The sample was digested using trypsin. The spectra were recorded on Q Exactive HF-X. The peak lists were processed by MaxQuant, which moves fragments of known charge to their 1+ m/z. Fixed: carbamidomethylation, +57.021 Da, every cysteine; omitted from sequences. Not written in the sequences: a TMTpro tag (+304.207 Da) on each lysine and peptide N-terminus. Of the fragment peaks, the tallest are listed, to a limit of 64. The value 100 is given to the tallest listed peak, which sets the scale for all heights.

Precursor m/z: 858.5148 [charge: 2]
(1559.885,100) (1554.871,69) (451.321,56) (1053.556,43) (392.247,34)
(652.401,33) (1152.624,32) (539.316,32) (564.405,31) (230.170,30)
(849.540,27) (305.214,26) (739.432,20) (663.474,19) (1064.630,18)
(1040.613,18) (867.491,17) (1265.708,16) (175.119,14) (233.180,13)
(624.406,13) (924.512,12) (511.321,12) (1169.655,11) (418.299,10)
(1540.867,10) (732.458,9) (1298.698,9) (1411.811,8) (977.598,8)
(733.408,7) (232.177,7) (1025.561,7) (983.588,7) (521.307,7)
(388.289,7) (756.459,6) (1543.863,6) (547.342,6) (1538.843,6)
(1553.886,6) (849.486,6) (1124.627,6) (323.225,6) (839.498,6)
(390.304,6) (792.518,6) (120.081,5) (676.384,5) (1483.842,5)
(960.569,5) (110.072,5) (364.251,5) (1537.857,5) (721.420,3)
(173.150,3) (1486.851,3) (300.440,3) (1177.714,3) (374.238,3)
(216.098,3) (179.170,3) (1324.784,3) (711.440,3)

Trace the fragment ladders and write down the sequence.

The precursor at m/z 858.5148 with charge 2+ has a neutral mass of 1715.015 Da.

y ions in order from the C-terminus, measured from water plus a proton (19.018):
y1 451.321: +432.303 = K(+304.21)
y2 564.405: +113.084 = L/I
y3 663.474: +99.069 = V
y4 792.518: +129.044 = tentatively E
y5 849.540: +57.022 = G
y6 977.598: +128.058 = Q
y7 1064.630: +87.032 = S
y8 1177.714: +113.084 = L/I
y9 1324.784: +147.070 = F
MH+ exceeds the last y ion by 391.24, corresponding to S with the terminal +304.21

Start at 1.007 (a proton) and follow the b series from the N-terminus:
b1 392.247: +391.240 = S with the terminal +304.21
b2 539.316: +147.069 = F
b3 652.401: +113.085 = L/I
b4 739.432: +87.031 = S
b5 867.491: +128.059 = Q
b6 924.512: +57.021 = G
b7 1053.556: +129.044 = tentatively E
b8 1152.624: +99.068 = V
b9 1265.708: +113.084 = L/I
From the last b ion to the whole peptide (MH+, less water): 432.30 = K(+304.21)

Reading, N- to C-terminus: SFLSQG<gap 129.044>VLK (unresolved stretches are given as masses). I and L are not distinguished.

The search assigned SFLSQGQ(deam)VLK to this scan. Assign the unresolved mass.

129.044 = Q(deam) (calculated 129.043)
Peptide mass: 1715.011 Da (calculated).

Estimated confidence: high, 99%
Fragment matches:
120.08: imm. F
216.10: int(SQ)
305.21: tag ion
364.25: a1
392.25: b1
451.32: y1
511.32: a2
521.31: b2-H2O
539.32: b2
564.41: y2
624.41: a3
652.40: b3
663.47: y3
711.44: a4
721.42: b4-H2O
739.43: b4
792.52: y4
839.50: a5
849.49: b5-H2O
849.54: y5
867.49: b5
924.51: b6
960.57: y6-NH3
977.60: y6
1025.56: a7
1053.56: b7
1064.63: y7
1124.63: a8
1152.62: b8
1177.71: y8
1265.71: b9
1324.78: y9